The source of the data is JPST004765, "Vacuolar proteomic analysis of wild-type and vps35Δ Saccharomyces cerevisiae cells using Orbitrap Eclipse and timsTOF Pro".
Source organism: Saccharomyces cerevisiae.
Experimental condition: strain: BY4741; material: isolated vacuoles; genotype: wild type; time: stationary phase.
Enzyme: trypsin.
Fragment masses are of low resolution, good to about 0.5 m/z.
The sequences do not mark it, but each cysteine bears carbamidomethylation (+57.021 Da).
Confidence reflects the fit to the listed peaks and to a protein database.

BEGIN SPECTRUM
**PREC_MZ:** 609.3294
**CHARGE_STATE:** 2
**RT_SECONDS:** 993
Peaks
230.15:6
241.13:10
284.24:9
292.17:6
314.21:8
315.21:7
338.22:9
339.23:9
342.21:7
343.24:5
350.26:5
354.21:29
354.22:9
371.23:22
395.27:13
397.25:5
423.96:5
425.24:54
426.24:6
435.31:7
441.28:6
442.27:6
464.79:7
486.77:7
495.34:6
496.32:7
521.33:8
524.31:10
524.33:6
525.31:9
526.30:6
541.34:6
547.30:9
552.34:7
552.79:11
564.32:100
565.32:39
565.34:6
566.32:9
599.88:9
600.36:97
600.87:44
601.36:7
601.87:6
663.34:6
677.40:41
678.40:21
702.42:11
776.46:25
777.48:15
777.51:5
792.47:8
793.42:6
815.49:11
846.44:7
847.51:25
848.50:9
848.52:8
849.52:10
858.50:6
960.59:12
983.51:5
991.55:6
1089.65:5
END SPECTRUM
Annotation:
ion	m/z
y2	338.22
y4	564.32
y5	677.40
y5++	339.23
y6	776.46
y7	847.51
y8	960.59
y9	1089.65
b3	371.23
b4	442.27
b5	541.34
y4-NH3	547.30
b2-NH3	241.13
b3-NH3	354.21
b4-NH3	425.24
b5-NH3	524.31
a2	230.15
precursor-H2O++	600.36
b4-NH3 isotope	426.24
y4 isotope	565.32
y5 isotope	678.40
y6 isotope	777.48
y7 isotope	848.50
Top hit: QELAVIPEYR
Estimated probability: 99%
Mods: none; Molecular formula: C55H88N14O17; Precursor error: -0.8 ppm; Intensity explained: 63%; Cleavages seen: 7 of 9; Source protein: V-type proton ATPase subunit H (VMA13, P41807); Order taken from the database: P7-E8, Y9-R10